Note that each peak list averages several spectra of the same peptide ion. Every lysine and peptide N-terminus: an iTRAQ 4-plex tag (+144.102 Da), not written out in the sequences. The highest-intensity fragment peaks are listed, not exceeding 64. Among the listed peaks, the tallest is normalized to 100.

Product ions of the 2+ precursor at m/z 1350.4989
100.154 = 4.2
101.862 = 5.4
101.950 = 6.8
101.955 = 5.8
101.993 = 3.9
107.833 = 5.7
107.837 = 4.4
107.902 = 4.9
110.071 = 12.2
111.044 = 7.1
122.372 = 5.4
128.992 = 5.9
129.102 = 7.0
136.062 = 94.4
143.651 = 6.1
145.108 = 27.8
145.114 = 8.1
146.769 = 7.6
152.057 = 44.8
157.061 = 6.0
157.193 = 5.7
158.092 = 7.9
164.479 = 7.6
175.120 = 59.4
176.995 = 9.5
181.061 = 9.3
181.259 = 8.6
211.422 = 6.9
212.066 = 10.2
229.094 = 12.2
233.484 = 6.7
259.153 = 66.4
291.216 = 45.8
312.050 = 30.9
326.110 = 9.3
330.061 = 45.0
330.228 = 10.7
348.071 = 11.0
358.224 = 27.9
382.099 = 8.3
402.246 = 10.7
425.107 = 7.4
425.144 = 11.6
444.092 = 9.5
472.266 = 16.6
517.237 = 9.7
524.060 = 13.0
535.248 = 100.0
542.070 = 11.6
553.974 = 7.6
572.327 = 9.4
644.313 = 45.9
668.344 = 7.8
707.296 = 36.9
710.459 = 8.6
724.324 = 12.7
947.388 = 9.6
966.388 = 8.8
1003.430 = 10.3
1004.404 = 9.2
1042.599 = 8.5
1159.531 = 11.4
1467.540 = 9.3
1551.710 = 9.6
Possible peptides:
- NVNGDEDDDDDEEEEEGDSGTDR (confidence 90%)
Chemical formula: C98[13C]3H150N29[15N]O57
Intensity explained: 39%
Peak assignments:
- y(5), 535.248
- b(1), 259.153
- y(1), 175.120
- b(5), 644.313
- y(7), 707.296
- b(2), 358.224
- tag ion, 145.108
- b(3), 472.266
- a(2), 330.228
- y(5)-H2O, 517.237
- y(13), 1467.540
- y(1)-NH3, 158.092

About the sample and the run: Biological source: Plasmodium falciparum. The spectra were recorded with HCD fragmentation.